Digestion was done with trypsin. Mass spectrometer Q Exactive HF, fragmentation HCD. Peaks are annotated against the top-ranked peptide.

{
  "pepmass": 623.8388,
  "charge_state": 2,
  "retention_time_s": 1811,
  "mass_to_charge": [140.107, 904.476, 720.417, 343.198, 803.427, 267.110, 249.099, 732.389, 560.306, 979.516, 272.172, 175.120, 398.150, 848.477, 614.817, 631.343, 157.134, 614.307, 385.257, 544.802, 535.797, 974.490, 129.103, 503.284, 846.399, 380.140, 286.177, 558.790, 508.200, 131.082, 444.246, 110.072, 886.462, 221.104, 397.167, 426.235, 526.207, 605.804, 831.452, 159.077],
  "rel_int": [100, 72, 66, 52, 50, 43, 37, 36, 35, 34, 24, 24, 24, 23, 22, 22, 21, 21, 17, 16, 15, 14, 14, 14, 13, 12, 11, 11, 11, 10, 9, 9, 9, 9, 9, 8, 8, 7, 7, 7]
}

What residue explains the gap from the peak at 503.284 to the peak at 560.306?
Subtraction gives 57.022, which matches the residue mass of glycine (G) (57.021).

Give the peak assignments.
{"503.284": "y(5)", "560.306": "y(6) +G", "631.343": "y(7) +A", "732.389": "y(8) +T", "803.427": "y(9) +A", "904.476": "y(10) +T", "544.802": "y(11)++ +K[Propionyl]", "159.077": "b(2) +SA", "343.198": "b(3) +K[Propionyl]", "444.246": "b(4) +T", "129.103": "y(1)-H2O", "886.462": "y(10)-H2O", "535.797": "y(11)-H2O++", "426.235": "b(4)-H2O", "131.082": "a(2)"}

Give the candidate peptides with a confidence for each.
SAK[Propionyl]TATAGPGTTK (confidence 90%)

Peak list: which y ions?
y5, y6, y7, y8, y9, y10 and y11.